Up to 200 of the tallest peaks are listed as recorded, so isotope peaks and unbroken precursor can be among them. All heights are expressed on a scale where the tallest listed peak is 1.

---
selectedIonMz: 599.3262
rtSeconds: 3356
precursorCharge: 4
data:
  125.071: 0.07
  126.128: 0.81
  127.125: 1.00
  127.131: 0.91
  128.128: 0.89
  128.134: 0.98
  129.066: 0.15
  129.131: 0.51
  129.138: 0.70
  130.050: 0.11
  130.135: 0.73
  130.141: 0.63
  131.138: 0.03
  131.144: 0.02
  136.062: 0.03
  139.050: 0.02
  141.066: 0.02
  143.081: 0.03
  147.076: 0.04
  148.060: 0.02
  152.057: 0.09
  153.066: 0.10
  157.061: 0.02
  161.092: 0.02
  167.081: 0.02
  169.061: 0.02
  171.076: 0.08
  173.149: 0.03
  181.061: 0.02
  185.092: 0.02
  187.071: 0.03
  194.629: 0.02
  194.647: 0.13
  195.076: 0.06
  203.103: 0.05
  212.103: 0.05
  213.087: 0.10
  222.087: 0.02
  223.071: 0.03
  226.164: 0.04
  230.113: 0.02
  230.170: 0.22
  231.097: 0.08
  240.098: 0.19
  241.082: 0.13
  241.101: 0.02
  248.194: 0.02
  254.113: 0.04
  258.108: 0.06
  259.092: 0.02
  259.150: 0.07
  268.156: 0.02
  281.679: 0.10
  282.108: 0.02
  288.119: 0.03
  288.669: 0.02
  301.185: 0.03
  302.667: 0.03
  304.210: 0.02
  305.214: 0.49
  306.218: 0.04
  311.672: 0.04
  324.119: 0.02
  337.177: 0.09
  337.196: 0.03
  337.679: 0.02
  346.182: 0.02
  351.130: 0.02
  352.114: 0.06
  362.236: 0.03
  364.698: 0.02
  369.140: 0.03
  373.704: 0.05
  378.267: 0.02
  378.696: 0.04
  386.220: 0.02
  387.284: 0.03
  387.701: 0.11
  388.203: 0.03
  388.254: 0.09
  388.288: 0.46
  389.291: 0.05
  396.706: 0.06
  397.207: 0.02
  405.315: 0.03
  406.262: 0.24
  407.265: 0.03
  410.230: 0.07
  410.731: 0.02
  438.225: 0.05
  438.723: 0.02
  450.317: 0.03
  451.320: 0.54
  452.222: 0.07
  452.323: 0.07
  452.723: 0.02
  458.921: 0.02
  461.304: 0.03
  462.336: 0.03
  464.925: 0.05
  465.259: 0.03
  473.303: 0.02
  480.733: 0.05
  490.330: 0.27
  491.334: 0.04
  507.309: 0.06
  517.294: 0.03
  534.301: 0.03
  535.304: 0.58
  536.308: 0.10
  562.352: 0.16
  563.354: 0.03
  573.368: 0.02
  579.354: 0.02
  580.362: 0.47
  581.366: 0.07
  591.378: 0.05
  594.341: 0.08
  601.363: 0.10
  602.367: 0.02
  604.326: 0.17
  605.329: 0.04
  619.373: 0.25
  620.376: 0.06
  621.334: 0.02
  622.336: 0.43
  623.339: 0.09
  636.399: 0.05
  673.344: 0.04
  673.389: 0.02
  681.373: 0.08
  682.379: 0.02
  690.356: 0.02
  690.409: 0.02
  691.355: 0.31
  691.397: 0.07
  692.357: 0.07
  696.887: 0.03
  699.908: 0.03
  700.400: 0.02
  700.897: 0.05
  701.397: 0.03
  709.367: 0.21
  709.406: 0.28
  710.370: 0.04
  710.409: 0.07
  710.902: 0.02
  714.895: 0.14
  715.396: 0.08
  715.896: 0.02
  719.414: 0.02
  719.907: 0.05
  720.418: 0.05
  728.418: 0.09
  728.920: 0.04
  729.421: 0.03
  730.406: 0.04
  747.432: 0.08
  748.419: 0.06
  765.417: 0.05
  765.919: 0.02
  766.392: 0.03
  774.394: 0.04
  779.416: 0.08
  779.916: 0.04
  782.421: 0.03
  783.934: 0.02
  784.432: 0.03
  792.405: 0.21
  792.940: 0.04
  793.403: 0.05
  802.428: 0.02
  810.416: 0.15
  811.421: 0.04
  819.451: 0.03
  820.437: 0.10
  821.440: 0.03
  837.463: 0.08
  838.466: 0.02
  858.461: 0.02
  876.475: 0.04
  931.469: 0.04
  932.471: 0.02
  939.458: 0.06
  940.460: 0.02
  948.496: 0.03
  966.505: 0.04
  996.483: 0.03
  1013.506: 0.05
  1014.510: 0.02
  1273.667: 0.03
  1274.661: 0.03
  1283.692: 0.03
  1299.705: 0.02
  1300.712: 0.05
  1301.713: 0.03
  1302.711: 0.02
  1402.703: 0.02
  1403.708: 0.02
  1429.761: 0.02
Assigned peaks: 451.32 y1 | 226.16 y1++ | 580.36 y2 | 709.41 y3 | 837.46 y4 | 966.51 y5 | 699.91 y6++ | 728.42 y7++ | 792.94 y8++ | 406.26 b1 | 535.30 b2 | 622.34 b3 | 709.37 b4 | 810.42 b5 | 939.46 b6 | 996.48 b7 | 714.90 b8++ | 779.42 b9++ | 562.35 y2-H2O | 281.68 y2-H2O++ | 691.40 y3-H2O | 819.45 y4-H2O | 820.44 y4-NH3 | 410.23 y4-H2O++ | 948.50 y5-H2O | 719.41 y7-H2O++ | 719.91 y7-NH3++ | 783.93 y8-H2O++ | 784.43 y8-NH3++ | 517.29 b2-H2O | 604.33 b3-H2O | 691.36 b4-H2O | 792.41 b5-H2O | 378.27 a1 | 507.31 a2 | 594.34 a3 | 681.37 a4 | 782.42 a5 | 169.06 int(EG-H2O) | 187.07 int(EG) | 203.10 int(TE-CO) | 213.09 int(TE-H2O) | 230.11 int(EQ-CO) | 231.10 int(TE) | 240.10 int(EQ-H2O) | 241.08 int(EE-H2O) | 258.11 int(EQ) | 259.09 int(EE) | 288.12 int(TEG) | 462.34 int(GK[TMTpro]-CO) | 490.33 int(GK[TMTpro]) | 601.36 int(EGK[TMTpro]-H2O) | 619.37 int(EGK[TMTpro]) | 690.41 int(K[TMTpro]EQ) | 720.42 int(TEGK[TMTpro]) | 747.43 int(GK[TMTpro]EQ) | 748.42 int(EGK[TMTpro]E) | 305.21 whole tag | 126.13 reporter | 127.13 reporter | 127.13 reporter | 128.13 reporter | 128.13 reporter | 129.13 reporter | 129.14 reporter | 130.14 reporter | 130.14 reporter | 131.14 reporter | 131.14 reporter | 241.10 int(EQ-H2O) iso1 | 306.22 whole tag iso1 | 407.27 b1 iso1 | 410.73 y4-H2O++ iso1 | 452.32 y1 iso1 | 491.33 int(GK[TMTpro]) iso1 | 536.31 b2 iso1 | 563.35 y2-H2O iso1 | 581.37 y2 iso1 | 602.37 int(EGK[TMTpro]-H2O) iso1 | 605.33 b3-H2O iso1 | 620.38 int(EGK[TMTpro]) iso1 | 623.34 b3 iso1 | 682.38 a4 iso1 | 692.36 b4-H2O iso1 | 710.37 b4 iso1 | 710.41 y3 iso1 | 715.40 b8++ iso1 | 715.90 b8++ iso2 | 728.92 y7++ iso1 | 729.42 y7++ iso2 | 779.92 b9++ iso1 | 793.40 b5-H2O iso1 | 811.42 b5 iso1 | 821.44 y4-NH3 iso1 | 838.47 y4 iso1 | 940.46 b6 iso1
Match: [TMTpro]-TESSTEGK[TMTpro]EQEEK[TMTpro]
Confidence: firm, 99%
Modified residues: a TMTpro tag on the N-terminus, a TMTpro tag on K8 and a TMTpro tag on K13; Formula: C82[13C]21H171N19[15N]6O38; Precursor mass error: +0.6 ppm; Intensity explained: 78%; Bonds covered: 12 of 12; Species: Homo sapiens

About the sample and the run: The sample was prepared from Homo sapiens. Enzyme used for proteolysis: trypsin. The spectra come from Orbitrap Exploris 480, and fragmentation was by HCD.